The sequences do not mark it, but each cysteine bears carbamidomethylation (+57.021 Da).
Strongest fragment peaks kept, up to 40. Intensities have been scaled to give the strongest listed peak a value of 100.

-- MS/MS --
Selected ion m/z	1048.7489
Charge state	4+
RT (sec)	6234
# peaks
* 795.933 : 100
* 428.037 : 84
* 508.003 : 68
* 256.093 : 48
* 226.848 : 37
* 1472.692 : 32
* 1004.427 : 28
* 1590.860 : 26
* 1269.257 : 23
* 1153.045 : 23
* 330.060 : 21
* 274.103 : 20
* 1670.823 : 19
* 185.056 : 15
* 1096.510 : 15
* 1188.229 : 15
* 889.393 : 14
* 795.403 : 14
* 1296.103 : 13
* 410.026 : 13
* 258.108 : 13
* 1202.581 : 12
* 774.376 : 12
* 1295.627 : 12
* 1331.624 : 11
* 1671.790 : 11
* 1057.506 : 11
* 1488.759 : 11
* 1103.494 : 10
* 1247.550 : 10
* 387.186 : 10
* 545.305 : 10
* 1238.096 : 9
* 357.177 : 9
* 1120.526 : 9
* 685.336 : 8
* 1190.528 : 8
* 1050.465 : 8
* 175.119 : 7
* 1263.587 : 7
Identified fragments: 256.093 (b3-H2O), 1472.692 (y27 2+), 1004.427 (y8), 1269.257 (y35 3+), 1153.045 (y21 2+), 274.103 (b3), 185.056 (b2-H2O), 1096.510 (y20 2+), 1188.229 (y33 3+), 889.393 (y7), 258.108 (int. ADA), 1202.581 (y22 2+), 774.376 (y6), 1103.494 (y9), 1247.550 (y11), 387.186 (b4), 545.305 (y4), 1238.096 (y23 2+), 357.177 (int. INE), 1190.528 (y10), 175.119 (y1)
First choice: DSAINEGFNTAKPWADAVISNRPFAGNTGSVDDNDEIQR [90%]
Mods: none
Explained intensity: 42%
Bonds covered: 16 of 38
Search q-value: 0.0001
Observed mass: 4190.966 Da
Residues the ladder does not order: D1-A3, N5-E6, G7-K12, P13-D16, S20-T28, N34-D35, E36-Q38

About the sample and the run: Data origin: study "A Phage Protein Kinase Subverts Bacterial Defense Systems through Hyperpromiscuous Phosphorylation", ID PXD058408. Organism of origin: Escherichia coli. Experimental condition: material: cells. The enzyme used for digestion was trypsin. Precursor fragmentation: HCD.